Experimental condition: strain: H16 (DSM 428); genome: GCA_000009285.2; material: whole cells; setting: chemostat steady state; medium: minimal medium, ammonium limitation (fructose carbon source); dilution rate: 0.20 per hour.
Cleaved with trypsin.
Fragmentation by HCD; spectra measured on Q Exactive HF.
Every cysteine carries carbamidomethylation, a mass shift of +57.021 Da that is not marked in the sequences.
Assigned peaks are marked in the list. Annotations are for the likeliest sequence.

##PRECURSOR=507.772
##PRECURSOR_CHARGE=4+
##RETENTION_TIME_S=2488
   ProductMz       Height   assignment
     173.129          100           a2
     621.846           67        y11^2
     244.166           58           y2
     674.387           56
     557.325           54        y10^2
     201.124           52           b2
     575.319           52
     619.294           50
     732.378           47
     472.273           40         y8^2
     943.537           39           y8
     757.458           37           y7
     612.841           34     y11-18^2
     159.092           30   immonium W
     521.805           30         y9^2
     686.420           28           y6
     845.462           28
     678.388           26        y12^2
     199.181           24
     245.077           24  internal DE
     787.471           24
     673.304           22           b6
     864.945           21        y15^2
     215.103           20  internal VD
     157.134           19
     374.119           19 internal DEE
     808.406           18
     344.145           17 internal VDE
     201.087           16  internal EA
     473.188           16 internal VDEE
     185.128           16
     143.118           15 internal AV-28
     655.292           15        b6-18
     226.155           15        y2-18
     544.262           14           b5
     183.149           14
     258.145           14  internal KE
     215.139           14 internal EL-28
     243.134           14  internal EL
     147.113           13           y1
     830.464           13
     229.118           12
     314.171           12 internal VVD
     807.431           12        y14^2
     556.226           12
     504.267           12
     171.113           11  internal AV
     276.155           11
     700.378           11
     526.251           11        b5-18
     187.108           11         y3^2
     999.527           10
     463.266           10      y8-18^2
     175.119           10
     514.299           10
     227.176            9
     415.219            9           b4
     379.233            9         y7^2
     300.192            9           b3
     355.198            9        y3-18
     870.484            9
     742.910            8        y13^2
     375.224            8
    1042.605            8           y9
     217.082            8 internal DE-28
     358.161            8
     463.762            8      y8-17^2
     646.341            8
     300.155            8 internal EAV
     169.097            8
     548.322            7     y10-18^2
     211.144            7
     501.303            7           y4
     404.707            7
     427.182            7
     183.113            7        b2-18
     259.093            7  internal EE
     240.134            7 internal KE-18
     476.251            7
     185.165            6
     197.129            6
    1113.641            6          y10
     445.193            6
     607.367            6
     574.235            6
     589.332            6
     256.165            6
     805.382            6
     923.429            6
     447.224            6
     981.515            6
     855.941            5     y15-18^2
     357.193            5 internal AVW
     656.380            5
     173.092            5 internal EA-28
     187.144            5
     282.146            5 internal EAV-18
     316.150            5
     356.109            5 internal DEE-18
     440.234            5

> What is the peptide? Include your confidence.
{"TVVDEELEAVWAGKKEPK": "99%"}

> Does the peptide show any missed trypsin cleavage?
The chain stayed uncut after K14 and K15, which makes 2.

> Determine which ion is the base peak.
m/z 173.129 is identified as a2, representing the first 2 residues (TV), charge 1+, minus CO.

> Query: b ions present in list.
b2, b3, b4, b5 and b6.

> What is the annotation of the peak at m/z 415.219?
Ion b4 is the peak at m/z 415.219: the first 4 residues (TVVD), charge 1+.